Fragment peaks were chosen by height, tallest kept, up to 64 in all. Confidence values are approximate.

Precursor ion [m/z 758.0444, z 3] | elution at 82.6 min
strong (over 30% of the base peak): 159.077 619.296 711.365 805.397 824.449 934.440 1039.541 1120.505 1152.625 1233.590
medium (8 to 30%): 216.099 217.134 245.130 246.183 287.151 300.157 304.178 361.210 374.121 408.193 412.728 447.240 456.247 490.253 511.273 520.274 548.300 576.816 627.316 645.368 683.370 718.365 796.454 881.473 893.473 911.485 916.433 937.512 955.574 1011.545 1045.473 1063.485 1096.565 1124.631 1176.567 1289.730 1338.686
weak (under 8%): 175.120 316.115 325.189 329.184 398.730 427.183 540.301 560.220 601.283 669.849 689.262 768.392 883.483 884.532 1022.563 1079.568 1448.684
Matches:
- FRPFYLSQLE[Carbamidomethyl]ESVEEDVK (prob. 0.90)
Bond coverage: 14 of 17; Protein: Receptor-interacting serine/threonine-protein kinase 1 (RIPK1, Q13546); Protein positions: 285-302; Protein's organism: Homo sapiens; Stretches of unproven order: F1-R2, P3-F4, V17-K18
Ion assignments: 216.10 is int. SQ; 217.13 is int. PF-28; 245.13 is int. PF; 246.18 is y2; 287.15 is b2-17; 300.16 is int. LE[Carbamidomethyl]; 304.18 is b2; 316.12 is int. E[Carbamidomethyl]E; 329.18 is int. LSQ; 361.21 is y3; 374.12 is int. EED; 408.19 is int. PFY; 412.73 is b6(2+); 447.24 is b7-18(2+); 456.25 is b7(2+); 490.25 is y4; 511.27 is b8-18(2+); 520.27 is b8(2+); 548.30 is b4; 576.82 is b9(2+); 601.28 is y5-18; 619.30 is y5; 669.85 is b10(2+); 683.37 is a5; 711.37 is b5; 718.37 is y6; 796.45 is a6; 805.40 is y7; 824.45 is b6; 883.48 is a7; 893.47 is b7-18; 911.49 is b7; 916.43 is y8-18; 934.44 is y8; 1011.55 is a8; 1039.54 is b8; 1120.51 is y9; 1124.63 is a9; 1152.63 is b9; 1233.59 is y10; 1338.69 is b10; 1448.68 is y12

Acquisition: The specimen is from Homo sapiens. Sample details: strain: HEK293T; material: cells; genotype: overexpression of Flag-tagged human RIPK1; treatment: anti-Flag pull-down of Flag-RIPK1; extract: anti-Flag immunoprecipitate, in-gel tryptic digest. Protease used: trypsin. Fragmentation: HCD; instrument: Orbitrap Fusion.